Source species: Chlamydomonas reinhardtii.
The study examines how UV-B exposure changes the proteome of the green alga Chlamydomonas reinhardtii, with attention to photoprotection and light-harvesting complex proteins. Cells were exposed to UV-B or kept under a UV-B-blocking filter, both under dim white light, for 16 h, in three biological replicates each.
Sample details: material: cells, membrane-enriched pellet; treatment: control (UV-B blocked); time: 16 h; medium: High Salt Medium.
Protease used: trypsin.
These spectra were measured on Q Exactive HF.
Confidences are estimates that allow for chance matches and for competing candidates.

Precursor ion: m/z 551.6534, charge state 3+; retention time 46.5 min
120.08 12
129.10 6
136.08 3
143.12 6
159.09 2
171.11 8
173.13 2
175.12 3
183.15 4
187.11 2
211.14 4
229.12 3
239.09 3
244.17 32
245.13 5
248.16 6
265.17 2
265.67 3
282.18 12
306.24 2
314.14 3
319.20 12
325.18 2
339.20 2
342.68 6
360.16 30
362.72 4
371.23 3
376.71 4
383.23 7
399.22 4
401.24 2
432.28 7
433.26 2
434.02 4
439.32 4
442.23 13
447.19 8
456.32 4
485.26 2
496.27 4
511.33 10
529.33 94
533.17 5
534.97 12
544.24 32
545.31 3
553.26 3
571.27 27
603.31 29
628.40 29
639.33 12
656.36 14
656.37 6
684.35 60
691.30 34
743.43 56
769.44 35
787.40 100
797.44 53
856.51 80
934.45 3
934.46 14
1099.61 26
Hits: {"PTDKEIIIDVPLATK": "confident, 99%"}
Mods: none
Chemical formula: C75H129N17O24
Matched intensity: 57%
Cleavages seen: 11 of 14
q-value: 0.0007
Protein: Photosystem I reaction center subunit III, chloroplastic (PSAF, P12356)
Residues: 180-194
Precursor neutral mass: 1651.938 Da
Identified fragments: y1-H2O (129.10), a2 (171.11), int(PL-CO) (183.15), int(PL) (211.14), int(ID) (229.12), y2 (248.16), y5^2+ (265.17), int(PLA) (282.18), b3 (314.14), y3 (319.20), b6^2+ (342.68), int(KEI) (371.23), int(PLAT) (383.23), b7^2+ (399.22), y4 (432.28), b4 (442.23), y5-H2O (511.33), y5 (529.33), b5-H2O (553.26), b5 (571.27), y6 (628.40), a6 (656.36), b6 (684.35), y7 (743.43), y14-H2O^2+ (769.44), b7 (797.44), y8 (856.51)